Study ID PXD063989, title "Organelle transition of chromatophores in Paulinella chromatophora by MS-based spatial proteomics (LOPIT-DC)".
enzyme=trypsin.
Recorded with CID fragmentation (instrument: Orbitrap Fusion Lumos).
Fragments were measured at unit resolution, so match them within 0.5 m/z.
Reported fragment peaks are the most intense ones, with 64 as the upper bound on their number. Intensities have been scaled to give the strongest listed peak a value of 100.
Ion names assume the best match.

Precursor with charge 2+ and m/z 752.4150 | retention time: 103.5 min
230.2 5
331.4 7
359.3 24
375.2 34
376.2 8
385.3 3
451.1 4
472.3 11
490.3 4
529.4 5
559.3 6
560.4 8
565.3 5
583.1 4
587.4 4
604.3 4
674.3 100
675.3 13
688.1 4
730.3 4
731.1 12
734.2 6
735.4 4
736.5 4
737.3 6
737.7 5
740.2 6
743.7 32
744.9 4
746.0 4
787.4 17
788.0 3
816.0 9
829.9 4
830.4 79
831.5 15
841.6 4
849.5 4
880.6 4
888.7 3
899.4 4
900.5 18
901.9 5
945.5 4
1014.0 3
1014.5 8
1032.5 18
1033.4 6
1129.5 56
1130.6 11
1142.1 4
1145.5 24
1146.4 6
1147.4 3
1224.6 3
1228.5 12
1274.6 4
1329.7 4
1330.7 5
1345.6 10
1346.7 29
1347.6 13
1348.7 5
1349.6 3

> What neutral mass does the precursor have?
Applying (m/z − 1.00728) × 2 yields 1502.815 Da.

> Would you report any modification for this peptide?
Yes. To report: a TMT 6/10/11-plex tag on the N-terminus.

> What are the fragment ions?
* 359.3 = b1 or y6 2+
* 375.2 = y3
* 376.2 = y3 13C
* 472.3 = b2
* 490.3 = y4
* 559.3 = b3
* 604.3 = y5
* 674.3 = b4
* 675.3 = b4 13C
* 743.7 = prec-H2O 2+
* 787.4 = b5
* 830.4 = y7
* 831.5 = y7 13C
* 900.5 = b6
* 945.5 = y8
* 1032.5 = y9
* 1033.4 = y9 13C
* 1129.5 = b8
* 1130.6 = b8 13C
* 1145.5 = y10
* 1146.4 = y10 13C
* 1329.7 = b10

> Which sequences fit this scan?
(tmt)-ELSDLLNDVTR - near certain

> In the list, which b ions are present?
b2, b3, b4, b5, b6, b8 and b10.

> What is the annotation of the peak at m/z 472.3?
Ion: b2. m/z: 472.3. Corresponds to the first 2 residues (EL), charge 1+.

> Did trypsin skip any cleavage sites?
Zero.

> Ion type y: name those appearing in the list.
y3, y4, y5, y7, y8, y9 and y10.